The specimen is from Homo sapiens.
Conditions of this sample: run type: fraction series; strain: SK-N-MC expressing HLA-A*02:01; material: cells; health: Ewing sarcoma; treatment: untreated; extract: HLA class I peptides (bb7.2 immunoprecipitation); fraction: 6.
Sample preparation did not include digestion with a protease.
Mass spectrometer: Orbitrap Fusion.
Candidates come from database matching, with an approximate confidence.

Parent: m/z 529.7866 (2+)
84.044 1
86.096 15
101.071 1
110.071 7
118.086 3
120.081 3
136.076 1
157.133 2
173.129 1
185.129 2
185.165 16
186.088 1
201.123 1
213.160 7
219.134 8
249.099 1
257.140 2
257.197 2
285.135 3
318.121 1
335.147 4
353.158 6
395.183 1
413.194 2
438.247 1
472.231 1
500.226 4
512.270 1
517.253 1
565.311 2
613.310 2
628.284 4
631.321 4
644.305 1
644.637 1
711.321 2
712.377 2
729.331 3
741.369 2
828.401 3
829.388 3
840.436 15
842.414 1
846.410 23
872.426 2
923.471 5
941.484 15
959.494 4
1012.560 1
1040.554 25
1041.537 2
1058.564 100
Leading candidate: VLSQHFQTV (99%)
PTMs: none
Formula: C48H75N13O14
Theoretical neutral mass: 1057.5556 Da
Intensity explained: 81%
Source protein: Serine racemase (SRR, Q9GZT4)
Taxon: Homo sapiens
Precursor neutral mass: 1057.559 Da
Residues whose order the peaks leave open: S3-Q4
Annotated peaks:
imm. Q-NH3 84.044
imm. L/I 86.096
imm. Q 101.071
imm. H 110.071
y1 118.086
imm. F 120.081
a2 185.165
y2-H2O 201.123
b2 213.160
y2 219.134
int HF-CO 257.140
int HF 285.135
int SQH-H2O 335.147
int SQH 353.158
int QHF 413.194
int SQHF 500.226
b5 565.311
y5-H2O 613.310
y5 631.321
b6 712.377
y6-H2O 741.369
y7-H2O 828.401
y7-NH3 829.388
b7 840.436
y7 846.410
b8-H2O 923.471
b8 941.484
y8 959.494
p 1058.564